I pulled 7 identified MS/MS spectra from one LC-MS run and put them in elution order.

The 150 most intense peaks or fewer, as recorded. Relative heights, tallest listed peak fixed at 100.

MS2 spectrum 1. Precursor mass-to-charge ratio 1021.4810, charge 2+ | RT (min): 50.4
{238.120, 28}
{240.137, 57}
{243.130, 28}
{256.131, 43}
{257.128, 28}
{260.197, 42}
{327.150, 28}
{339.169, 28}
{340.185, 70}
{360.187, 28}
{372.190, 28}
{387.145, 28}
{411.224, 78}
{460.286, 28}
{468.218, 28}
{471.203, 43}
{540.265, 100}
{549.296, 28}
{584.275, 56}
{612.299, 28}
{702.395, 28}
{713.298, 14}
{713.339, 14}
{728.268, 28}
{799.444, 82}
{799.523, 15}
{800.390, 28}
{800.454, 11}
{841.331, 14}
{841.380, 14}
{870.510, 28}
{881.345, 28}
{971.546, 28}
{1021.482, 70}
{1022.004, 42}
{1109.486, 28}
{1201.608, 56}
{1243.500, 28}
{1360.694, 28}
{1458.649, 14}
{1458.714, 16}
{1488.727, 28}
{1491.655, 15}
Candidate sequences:
1. SPAAGAEEQDDTAPLEAELK - 0.90
Fragment assignments: 799.44 = y7, 411.22 = internal APLE, 1021.48 = prec++, 240.14 = internal PAA, 584.28 = b7, 1201.61 = y11, 256.13 = b3, 260.20 = y2, 238.12 = b3-H2O, 460.29 = y4, 702.40 = y6, 870.51 = y8, 971.55 = y9, 1243.50 = b13, 1458.71 = y13, 713.30 = b8, 841.38 = b9, 800.45 = y7 13C

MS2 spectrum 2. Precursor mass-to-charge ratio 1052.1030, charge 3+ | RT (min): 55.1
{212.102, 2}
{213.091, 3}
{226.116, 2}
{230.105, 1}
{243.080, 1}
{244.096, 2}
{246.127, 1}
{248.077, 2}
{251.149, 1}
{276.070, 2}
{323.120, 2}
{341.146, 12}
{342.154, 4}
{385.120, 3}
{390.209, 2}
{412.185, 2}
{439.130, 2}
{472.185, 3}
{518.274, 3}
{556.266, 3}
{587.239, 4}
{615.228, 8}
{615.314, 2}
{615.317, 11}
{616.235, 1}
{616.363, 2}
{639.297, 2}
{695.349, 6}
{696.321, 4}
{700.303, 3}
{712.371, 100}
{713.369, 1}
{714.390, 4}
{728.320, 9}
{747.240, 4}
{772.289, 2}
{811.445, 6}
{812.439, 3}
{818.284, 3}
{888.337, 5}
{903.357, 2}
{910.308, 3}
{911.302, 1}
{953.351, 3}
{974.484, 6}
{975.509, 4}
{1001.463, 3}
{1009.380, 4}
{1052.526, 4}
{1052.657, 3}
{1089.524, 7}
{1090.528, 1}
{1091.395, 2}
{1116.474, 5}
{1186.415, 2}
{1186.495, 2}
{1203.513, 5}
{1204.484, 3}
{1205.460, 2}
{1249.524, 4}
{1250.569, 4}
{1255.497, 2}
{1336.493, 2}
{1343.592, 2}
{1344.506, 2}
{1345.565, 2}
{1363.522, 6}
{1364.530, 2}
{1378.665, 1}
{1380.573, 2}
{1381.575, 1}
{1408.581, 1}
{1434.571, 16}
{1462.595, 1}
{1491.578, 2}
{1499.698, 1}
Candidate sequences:
1. VMSC[Carbamidomethyl]HIC[Carbamidomethyl]LDSC[Carbamidomethyl]APDQMC[Carbamidomethyl]DYVPPQQSR - 0.99
Fragment assignments: 712.37 = y6, 1434.57 = b12, 341.15 = internal PDQ, 615.32 = y5, 728.32 = b6, 615.23 = b5, 1089.52 = y9, 811.45 = y7, 695.35 = y6-NH3, 1363.52 = b11, 974.48 = y8, 888.34 = b7, 1116.47 = b9, 1203.51 = b10, 587.24 = a5, 747.24 = internal PDQMC[Carbamidomethyl]D, 518.27 = y4, 472.19 = internal PDQM, 1380.57 = y11, 1364.53 = b11 13C, 439.13 = internal C[Carbamidomethyl]DY, 412.19 = internal APDQ, 226.12 = internal PQ, 390.21 = y3, 1205.46 = y20-NH3++, 1090.53 = y9 13C, 251.15 = internal HI, 1462.60 = y24++, 1381.58 = y11 13C, 713.37 = y6 13C, 616.24 = b5 13C

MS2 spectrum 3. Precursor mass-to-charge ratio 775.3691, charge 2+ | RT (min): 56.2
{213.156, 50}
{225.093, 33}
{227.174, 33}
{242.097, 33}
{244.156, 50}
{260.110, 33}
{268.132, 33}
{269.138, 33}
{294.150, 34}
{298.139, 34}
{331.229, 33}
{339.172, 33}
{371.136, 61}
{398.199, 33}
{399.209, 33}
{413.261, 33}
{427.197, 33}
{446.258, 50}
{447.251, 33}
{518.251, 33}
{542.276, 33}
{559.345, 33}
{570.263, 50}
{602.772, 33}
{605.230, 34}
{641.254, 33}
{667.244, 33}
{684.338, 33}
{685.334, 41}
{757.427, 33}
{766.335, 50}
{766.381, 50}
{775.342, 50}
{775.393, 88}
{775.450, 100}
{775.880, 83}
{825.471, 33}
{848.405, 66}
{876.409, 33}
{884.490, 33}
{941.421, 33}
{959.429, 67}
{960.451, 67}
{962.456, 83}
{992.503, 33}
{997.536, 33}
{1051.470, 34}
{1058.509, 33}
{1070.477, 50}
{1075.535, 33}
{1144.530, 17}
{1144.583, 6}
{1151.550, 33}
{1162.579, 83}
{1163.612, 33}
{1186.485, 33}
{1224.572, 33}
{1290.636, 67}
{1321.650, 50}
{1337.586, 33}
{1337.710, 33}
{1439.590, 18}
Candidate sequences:
1. QMQSLNC[Carbamidomethyl]EIDALK - 0.99
Fragment assignments: 962.46 = y8, 1162.58 = y10, 1290.64 = y11, 848.41 = y7, 371.14 = b3-NH3, 766.38 = prec-H2O++, 446.26 = y4, 570.26 = b5-H2O, 242.10 = b2-H2O, 260.11 = b2, 331.23 = y3, 559.35 = y5, 1058.51 = y9-NH3, 1075.54 = y9, 1144.58 = y10-H2O

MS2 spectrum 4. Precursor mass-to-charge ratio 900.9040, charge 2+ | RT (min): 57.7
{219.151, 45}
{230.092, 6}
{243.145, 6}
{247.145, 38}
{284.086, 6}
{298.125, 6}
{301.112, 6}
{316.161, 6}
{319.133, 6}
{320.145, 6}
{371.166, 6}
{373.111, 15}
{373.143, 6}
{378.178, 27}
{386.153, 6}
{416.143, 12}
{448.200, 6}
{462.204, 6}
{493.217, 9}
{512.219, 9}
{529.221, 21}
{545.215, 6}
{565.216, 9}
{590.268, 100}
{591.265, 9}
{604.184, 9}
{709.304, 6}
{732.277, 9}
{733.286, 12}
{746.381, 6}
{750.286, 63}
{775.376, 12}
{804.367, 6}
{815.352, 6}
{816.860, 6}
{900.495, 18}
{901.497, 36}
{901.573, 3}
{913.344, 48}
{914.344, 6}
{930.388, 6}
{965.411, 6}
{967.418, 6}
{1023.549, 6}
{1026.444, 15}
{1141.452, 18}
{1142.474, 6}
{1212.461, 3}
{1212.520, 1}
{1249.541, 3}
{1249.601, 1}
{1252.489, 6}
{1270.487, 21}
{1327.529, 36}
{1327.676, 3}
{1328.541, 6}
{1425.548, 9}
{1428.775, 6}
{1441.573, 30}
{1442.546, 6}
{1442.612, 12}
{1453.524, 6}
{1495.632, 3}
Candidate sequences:
1. FVINGEDIYC[Carbamidomethyl]PDC[Carbamidomethyl]AK - 0.99
Fragment assignments: 590.27 = y5, 750.29 = y6, 913.34 = y7, 219.15 = a2, 247.15 = b2, 1327.53 = y11, 1441.57 = y12, 378.18 = y3, 1270.49 = y10, 1141.45 = y9, 1026.44 = y8, 775.38 = b7, 416.14 = internal NGED, 732.28 = y6-H2O, 493.22 = y4, 914.34 = y7 13C, 301.11 = internal NGE, 1252.49 = y10-H2O, 1328.54 = y11 13C

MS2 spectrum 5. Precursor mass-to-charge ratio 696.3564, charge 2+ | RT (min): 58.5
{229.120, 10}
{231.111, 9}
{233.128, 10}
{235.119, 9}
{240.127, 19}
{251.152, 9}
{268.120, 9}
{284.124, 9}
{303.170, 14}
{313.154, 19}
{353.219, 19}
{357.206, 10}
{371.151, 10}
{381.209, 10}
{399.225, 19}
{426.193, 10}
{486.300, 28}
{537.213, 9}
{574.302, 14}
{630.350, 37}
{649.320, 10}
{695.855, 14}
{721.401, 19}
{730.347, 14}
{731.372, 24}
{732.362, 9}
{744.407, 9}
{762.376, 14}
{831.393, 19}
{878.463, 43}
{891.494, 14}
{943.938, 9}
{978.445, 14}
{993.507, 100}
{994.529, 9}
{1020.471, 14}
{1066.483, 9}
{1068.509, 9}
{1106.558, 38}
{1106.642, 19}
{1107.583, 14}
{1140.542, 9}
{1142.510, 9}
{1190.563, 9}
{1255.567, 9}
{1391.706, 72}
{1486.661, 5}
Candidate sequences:
1. EGVIDFTSGPELK - 0.90
Fragment assignments: 993.51 = y9, 1391.71 = prec, 878.46 = y8, 1106.56 = y10, 630.35 = y6, 486.30 = y4, 399.23 = b4, 831.39 = b8-H2O, 762.38 = b7, 381.21 = b4-H2O, 284.12 = internal GPE

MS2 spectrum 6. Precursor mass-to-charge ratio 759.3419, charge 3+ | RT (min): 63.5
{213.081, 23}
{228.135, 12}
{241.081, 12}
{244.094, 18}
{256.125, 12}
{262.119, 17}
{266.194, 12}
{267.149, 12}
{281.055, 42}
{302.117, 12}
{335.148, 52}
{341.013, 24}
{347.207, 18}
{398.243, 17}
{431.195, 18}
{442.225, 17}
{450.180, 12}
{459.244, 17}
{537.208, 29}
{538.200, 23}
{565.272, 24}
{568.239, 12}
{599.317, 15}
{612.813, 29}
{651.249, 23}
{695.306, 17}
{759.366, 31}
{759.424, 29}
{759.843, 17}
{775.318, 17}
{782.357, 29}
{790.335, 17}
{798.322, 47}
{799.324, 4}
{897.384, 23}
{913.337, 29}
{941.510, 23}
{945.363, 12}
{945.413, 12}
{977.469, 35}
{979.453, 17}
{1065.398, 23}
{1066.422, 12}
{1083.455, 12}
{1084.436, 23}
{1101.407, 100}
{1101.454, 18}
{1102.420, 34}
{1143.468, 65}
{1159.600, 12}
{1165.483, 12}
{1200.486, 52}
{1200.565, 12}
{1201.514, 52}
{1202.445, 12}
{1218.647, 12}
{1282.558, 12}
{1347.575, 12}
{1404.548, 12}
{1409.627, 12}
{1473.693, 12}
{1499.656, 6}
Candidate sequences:
1. GILGYTEDQVVSTDFNSDC[Carbamidomethyl]R - 0.90
Fragment assignments: 1101.41 = y9, 335.15 = y2, 1200.49 = y10, 798.32 = y6, 977.47 = b9, 913.34 = y7, 537.21 = y4, 651.25 = y5, 442.23 = internal DQVV, 450.18 = y3, 1282.56 = y11-NH3, 1409.63 = y12-H2O, 799.32 = y6 13C

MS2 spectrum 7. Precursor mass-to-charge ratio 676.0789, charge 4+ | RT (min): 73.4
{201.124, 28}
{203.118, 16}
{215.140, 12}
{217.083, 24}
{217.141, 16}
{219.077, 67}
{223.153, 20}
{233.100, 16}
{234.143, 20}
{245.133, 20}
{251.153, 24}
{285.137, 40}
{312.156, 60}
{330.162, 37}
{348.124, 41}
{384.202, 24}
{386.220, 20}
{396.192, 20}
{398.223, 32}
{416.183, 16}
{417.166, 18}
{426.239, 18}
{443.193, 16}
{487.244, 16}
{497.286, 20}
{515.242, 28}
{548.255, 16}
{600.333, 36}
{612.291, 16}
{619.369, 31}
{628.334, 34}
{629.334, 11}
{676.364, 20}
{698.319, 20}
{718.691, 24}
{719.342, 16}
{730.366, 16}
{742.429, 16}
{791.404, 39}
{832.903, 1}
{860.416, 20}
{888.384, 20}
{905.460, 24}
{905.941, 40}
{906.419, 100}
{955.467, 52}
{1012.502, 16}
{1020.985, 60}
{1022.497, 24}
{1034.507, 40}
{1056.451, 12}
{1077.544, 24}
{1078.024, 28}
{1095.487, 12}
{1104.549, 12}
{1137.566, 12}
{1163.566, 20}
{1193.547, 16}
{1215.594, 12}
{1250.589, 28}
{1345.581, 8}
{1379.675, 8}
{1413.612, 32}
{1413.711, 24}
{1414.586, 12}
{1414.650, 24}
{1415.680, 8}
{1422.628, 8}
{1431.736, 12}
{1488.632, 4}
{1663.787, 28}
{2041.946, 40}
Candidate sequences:
1. SMESLIMVFHLYSEKDGDGNTLSK - 0.99
Fragment assignments: 906.42 = y9, 219.08 = b2, 1020.99 = y18++, 955.47 = y17++, 348.12 = b3, 905.94 = y16++, 1034.51 = y10, 791.40 = y8, 1250.59 = y12, 515.24 = internal MVFH, 1663.79 = y15, 1077.54 = y19++, 384.20 = internal VFH, 718.69 = y19+++, 234.14 = y2, 698.32 = y13-H2O++, 396.19 = y8++, 497.29 = internal VFHL, 1163.57 = y11

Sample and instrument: The sample was obtained from Oncorhynchus mykiss. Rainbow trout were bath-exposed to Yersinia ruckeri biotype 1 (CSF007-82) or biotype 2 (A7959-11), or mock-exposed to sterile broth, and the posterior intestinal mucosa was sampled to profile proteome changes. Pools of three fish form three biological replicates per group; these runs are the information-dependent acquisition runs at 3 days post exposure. Posterior intestinal mucosa scraped, pooled from 3 fish, lysed in urea/thiourea/CHAPS buffer, FASP digestion with trypsin/Lys-C, iRT peptides spiked; microflow C18 LC on TripleTOF 5600+, information-dependent acquisition (Top-40) for library, SWATH for quantification. Experimental condition: material: posterior intestinal mucosa; treatment: mock exposure (sterile tryptic soya broth); time: 3 days post exposure; extract: FASP tryptic digest. Cleaved with trypsin. Instrument of acquisition: TripleTOF 5600.